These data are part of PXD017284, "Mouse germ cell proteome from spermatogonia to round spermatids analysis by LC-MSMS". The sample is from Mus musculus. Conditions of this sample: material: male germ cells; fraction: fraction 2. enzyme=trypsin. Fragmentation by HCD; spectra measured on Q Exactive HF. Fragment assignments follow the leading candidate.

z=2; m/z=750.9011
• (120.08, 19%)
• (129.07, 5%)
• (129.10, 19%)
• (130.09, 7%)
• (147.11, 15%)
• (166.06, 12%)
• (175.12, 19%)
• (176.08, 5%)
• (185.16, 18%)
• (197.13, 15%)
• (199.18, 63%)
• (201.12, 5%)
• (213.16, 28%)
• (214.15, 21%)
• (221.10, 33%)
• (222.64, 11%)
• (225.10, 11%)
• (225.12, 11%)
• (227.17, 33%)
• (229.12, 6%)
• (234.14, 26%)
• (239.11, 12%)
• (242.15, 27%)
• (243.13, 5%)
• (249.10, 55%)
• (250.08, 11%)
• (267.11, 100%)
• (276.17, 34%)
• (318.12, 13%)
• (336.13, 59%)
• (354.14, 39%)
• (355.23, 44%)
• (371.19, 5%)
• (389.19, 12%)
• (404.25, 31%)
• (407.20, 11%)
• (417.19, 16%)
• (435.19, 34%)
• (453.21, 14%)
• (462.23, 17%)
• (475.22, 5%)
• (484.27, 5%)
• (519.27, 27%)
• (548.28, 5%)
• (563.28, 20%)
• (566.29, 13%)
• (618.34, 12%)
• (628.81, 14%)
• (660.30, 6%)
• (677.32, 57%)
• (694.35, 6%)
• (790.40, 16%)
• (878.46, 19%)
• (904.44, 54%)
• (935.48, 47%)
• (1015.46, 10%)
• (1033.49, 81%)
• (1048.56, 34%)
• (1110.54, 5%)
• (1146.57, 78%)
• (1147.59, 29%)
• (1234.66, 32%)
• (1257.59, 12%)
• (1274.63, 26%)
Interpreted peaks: y1 +R = 175.12 | y2 +T = 276.17 | y4 +GE = 462.23 | y5 +T = 563.28 | y6 +N = 677.32 | y7 +I = 790.40 | y8 +N = 904.44 | y9 +E = 1033.49 | y10 +L = 1146.57 | y11 +Q = 1274.63 | y12++ +L = 694.35 | b2 +LL = 227.17 | b3 +Q = 355.23 | y6-NH3 = 660.30 | y11-NH3 = 1257.59 | y11-H2O++ = 628.81 | a2 = 199.18 | int(QLE) = 371.19 | int(LQLE) = 484.27
Putative IDs:
#1 LLQLENINTGETR | very high
Molecular formula: C63H109N19O23
Calculated monoisotopic mass: 1499.7944 Da
Share of listed intensity explained: 39%
Cleavages seen: 11 of 12
Residues the ladder does not order: G10-E11